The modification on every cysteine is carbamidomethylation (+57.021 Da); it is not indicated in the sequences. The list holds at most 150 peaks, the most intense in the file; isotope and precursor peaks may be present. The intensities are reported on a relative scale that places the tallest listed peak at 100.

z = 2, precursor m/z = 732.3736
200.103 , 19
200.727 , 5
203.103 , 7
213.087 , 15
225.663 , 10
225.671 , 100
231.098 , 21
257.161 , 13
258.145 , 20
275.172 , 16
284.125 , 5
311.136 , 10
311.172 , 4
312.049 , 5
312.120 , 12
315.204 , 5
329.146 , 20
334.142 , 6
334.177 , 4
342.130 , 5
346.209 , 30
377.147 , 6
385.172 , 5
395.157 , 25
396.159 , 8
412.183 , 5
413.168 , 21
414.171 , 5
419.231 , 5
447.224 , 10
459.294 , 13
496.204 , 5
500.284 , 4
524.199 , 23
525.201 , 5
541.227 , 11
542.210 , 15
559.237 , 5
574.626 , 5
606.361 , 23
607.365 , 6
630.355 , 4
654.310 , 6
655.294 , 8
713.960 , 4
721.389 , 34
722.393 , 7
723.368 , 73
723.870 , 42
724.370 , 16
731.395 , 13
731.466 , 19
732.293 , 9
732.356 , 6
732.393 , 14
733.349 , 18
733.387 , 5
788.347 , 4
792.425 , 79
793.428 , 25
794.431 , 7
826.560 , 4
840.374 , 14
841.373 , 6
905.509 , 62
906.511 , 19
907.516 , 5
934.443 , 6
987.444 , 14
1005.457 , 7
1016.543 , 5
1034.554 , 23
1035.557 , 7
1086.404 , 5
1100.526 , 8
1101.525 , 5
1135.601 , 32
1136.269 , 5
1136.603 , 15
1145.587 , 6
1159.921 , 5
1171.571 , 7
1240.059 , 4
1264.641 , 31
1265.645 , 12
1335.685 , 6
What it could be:
#1 QAETEIADFIAQK: 99%
PTMs: none
Chemical formula: C64H102N16O23
Precursor mass error: +1.6 ppm
Backbone bonds with an ion: 11 of 12
Neutral mass: 1462.733 Da
Stretches of unproven order: Q12-K13
Fragment matches: 792.425 y_7, 723.368 precursor-H2O^2, 905.509 y_8, 723.870 precursor-H2O^2+i, 721.389 y_6, 1135.601 y_10, 1264.641 y_11, 346.209 y_3, 793.428 y_7+i, 1034.554 y_9, 606.361 y_5, 413.168 b_4-NH3, 231.098 int(ET), 258.145 y_2-NH3, 329.146 b_3, 200.103 b_2, 906.511 y_8+i, 275.172 y_2, 724.370 precursor-H2O^2+2i, 542.210 b_5-NH3, 213.087 int(ET-H2O), 1136.603 y_10+i, 987.444 b_9-H2O, 840.374 b_8-H2O, 257.161 y_2-H2O, 459.294 y_4, 1265.645 y_11+i, 312.120 b_3-NH3, 541.227 b_5-H2O, 311.136 b_3-H2O, 447.224 int(IADF), 655.294 b_6-NH3, 1100.526 b_10-H2O, 1035.557 y_9+i, 722.393 y_6+i, 1171.571 b_11-H2O, 794.431 y_7+2i, 1005.457 b_9, 203.103 int(ET-CO), 334.142 int(ADF), 654.310 b_6-H2O, 607.365 y_5+i, 1335.685 y_12, 841.373 b_8-H2O+i, 559.237 b_5, 1016.543 y_9-H2O, 1101.525 b_10-H2O+i, 414.171 b_4-NH3+i, 412.183 b_4-H2O, 907.516 y_8+2i

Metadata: The proteins underwent trypsin digestion. MS instrument: Orbitrap Exploris 480 | fragmentation: HCD.